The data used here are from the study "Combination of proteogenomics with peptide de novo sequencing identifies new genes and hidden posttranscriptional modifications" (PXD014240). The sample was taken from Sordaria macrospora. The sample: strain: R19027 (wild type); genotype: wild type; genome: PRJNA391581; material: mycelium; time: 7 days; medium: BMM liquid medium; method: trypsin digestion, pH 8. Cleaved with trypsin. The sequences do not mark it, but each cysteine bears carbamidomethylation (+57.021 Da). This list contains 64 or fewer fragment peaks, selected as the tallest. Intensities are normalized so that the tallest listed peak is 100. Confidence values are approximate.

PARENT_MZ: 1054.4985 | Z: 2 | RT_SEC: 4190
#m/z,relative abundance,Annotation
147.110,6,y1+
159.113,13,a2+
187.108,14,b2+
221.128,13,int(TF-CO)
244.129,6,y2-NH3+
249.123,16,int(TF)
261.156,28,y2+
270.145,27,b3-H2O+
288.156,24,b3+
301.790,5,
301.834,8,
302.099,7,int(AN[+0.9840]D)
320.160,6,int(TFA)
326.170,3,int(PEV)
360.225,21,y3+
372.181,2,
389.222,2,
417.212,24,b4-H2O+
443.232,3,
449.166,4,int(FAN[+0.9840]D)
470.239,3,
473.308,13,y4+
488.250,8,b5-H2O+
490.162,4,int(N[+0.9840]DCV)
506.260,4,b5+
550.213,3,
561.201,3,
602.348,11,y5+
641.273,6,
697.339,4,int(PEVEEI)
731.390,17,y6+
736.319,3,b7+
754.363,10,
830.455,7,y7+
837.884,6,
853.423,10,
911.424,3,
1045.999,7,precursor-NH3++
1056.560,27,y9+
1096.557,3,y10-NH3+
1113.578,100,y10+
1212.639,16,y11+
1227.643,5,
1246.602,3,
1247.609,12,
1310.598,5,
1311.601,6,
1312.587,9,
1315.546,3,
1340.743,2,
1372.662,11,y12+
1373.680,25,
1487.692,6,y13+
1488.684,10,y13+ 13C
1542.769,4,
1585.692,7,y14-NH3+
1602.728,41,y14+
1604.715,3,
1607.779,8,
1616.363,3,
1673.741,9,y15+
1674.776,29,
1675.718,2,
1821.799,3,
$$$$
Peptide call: SVTFAN[+0.9840]DCVGPEVEEIVNK
Match probability: 85%
Next best: nothing close
Modified residues: deamidation on N6
Calculated mass: 2106.9780 Da
Intensity explained: 74%
Cleavages seen: 16 of 18
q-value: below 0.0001
Protein: Phosphoglycerate kinase (SMACR_03048, A0A8S8ZW14)
Residues: 92-110
Organism: Sordaria macrospora
Neutral mass: 2106.982 Da
Order taken from the database: S1-V2, P11-E12